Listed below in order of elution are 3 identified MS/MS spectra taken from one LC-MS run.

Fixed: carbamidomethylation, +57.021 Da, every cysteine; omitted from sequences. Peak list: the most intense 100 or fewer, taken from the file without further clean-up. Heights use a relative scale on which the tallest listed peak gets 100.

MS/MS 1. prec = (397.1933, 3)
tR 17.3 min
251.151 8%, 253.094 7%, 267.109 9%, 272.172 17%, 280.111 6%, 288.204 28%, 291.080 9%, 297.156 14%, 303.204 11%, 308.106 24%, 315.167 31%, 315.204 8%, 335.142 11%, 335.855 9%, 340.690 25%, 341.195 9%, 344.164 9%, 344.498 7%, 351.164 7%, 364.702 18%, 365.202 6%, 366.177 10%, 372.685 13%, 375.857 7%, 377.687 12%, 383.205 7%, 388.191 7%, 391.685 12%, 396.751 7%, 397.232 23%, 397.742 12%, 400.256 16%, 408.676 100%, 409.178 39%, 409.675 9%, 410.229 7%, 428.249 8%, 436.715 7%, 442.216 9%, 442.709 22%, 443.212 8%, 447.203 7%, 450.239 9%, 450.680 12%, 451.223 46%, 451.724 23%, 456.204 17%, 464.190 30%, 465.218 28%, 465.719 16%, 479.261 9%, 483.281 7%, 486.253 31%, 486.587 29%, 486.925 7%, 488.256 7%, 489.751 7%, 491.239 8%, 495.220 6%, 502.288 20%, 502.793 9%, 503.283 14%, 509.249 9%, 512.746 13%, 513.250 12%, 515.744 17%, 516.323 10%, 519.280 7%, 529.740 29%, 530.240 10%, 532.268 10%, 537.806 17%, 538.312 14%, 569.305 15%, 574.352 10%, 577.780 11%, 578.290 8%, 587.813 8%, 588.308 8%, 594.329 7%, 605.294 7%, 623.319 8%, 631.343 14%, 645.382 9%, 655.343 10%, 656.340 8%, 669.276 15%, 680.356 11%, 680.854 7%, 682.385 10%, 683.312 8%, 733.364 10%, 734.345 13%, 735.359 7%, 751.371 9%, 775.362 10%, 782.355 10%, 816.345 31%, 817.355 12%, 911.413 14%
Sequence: FCQKHDIEL
Confidence: 0.95
Precursor neutral mass: 1188.558 Da
Order not fixed by the main ion series: F1-C2, Q3-H5
Matched peaks:
ion	m/z
b(6) 2+	408.676
b(6) 2+ M+1	409.178
b(6)	816.345
b(8) 2+	529.740
b(7) 2+	465.218
b(2)	308.106
b(7) 2+ M+1	465.719
b(7)-H2O	911.413
y(8)-H2O 2+	512.746
b(6) M+1	817.355
y(8)-H2O 2+ M+1	513.250
b(8) 2+ M+1	530.240
int(HDI)	366.177
int(QKHD)	509.249
b(5)-H2O	683.312
b(5) 2+	351.164
int(HDIE)	495.220
a(2)	280.111
Probable co-eluting peptide: LSNLPPGQHAFHIHEVGK [z=5] - y(3) 303.204, b(3) 315.167, b(4) 428.249, y(5) 569.305, y(6) 682.385

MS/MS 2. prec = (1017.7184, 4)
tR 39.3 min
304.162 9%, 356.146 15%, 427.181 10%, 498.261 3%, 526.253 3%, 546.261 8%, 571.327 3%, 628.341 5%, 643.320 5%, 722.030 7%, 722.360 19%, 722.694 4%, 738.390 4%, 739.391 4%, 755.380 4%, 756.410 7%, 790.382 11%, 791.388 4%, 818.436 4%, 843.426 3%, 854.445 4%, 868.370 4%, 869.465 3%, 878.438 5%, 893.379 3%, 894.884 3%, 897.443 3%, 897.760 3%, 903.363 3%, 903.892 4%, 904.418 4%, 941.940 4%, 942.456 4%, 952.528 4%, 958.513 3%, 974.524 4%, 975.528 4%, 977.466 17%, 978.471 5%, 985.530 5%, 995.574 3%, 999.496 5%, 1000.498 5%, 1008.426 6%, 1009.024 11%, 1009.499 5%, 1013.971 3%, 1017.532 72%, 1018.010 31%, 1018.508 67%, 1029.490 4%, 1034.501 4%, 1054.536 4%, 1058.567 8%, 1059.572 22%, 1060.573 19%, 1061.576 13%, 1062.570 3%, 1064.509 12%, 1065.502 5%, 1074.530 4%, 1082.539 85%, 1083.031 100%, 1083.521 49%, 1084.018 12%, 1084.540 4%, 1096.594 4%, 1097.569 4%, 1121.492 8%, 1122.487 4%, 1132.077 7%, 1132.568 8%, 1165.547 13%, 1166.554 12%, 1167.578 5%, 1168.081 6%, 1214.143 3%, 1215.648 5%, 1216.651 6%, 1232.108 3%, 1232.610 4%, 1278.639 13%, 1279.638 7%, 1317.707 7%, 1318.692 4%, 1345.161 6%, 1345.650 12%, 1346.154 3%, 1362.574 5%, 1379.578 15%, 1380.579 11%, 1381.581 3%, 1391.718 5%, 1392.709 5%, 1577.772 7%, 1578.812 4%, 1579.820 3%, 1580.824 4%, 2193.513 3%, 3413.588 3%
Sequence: TPSAEEMFDLSGNPEEAVPLAAANEFLAHGHFAPTDER
Confidence: 0.90
Precursor neutral mass: 4066.844 Da
Order not fixed by the main ion series: T1-F8, D9-L10, S11-N13, P14-E15, P19-L20, A22-H29, G30-D36, E37-R38
Matched peaks:
ion	m/z
y(20) 2+	1082.539
y(18) 2+	977.466
b(13)	1379.578
int(PEE)	356.146
b(13) M+1	1380.579
y(2)	304.162
b(10)	1121.492
y(20) 3+	722.030
y(21) 2+	1132.077
y(25) 2+	1345.161
y(22) 2+ M+1	1168.081
y(22) 2+	1167.578
b(13)-NH3	1362.574
y(23) 2+ M+1	1232.610
y(17) 2+	941.940
b(10) M+1	1122.487
y(9)	1029.490
y(23) 2+	1232.108
b(8)	893.379
y(16)-H2O 2+	897.443
b(13) M+2	1381.581
int(PEEAV)	526.253

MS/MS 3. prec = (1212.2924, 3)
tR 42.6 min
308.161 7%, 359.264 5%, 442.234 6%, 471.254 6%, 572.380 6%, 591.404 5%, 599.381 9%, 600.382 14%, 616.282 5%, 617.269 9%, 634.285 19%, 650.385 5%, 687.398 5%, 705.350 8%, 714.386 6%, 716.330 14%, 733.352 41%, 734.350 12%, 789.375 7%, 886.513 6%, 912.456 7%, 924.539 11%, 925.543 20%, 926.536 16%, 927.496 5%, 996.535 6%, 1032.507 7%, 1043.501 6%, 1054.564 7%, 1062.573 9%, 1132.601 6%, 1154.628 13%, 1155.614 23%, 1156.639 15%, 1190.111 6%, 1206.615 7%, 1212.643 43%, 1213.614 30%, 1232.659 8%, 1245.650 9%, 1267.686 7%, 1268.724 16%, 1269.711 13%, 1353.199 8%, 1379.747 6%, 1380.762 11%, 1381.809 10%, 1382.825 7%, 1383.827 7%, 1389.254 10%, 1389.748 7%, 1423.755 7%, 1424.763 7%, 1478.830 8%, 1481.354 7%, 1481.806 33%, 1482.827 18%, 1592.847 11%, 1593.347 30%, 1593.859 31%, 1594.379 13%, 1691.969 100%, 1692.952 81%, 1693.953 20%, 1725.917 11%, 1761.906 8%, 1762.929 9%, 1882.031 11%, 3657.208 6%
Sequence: YGETPQLAATLLEEGAKTPADVFFAQDAGALGALAK
Confidence: 0.90
Precursor neutral mass: 3633.855 Da
Order not fixed by the main ion series: Y1-T4, P5-L7, A8-T10, L12-T18, P19-D21, F24-Q26, D27-A30, L31-K36
Matched peaks:
ion	m/z
y(32) 2+ M+2	1593.859
y(32) 2+ M+1	1593.347
y(32) 2+	1592.847
y(25) 2+	1245.650
y(13)	1232.659
y(18)	1761.906
y(15)	1478.830
precursor-NH3 3+	1206.615
b(10)	1032.507
b(7)	789.375
y(29) 2+	1423.755
y(14)	1379.747
y(6)	572.380
y(10)	886.513
y(11)-H2O	996.535
Probable co-eluting peptide: EVLEAGVDDLLITEPLDPLELK [z=2] - y(5) 599.381, y(8) 924.539, y(10) 1154.628, b(12) 1267.686

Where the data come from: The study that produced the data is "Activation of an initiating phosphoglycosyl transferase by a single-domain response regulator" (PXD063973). Source organism: Myxococcus xanthus DK 1622. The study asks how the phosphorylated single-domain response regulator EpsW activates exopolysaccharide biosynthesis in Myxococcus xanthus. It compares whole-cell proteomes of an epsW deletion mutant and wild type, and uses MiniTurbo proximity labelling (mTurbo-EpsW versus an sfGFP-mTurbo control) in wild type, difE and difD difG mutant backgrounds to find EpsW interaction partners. Cells grown exponentially in 1% CTT broth; whole-cell SLS lysis, trypsin digest and DIA, or biotin labelling, streptavidin pull-down and on-bead digest with DDA; nanoLC C18, Orbitrap Exploris 480, HCD. Sample details: strain: DK1622 background; material: cells. Cleavage enzyme: trypsin. Spectra from Orbitrap Exploris 480, fragmentation method HCD.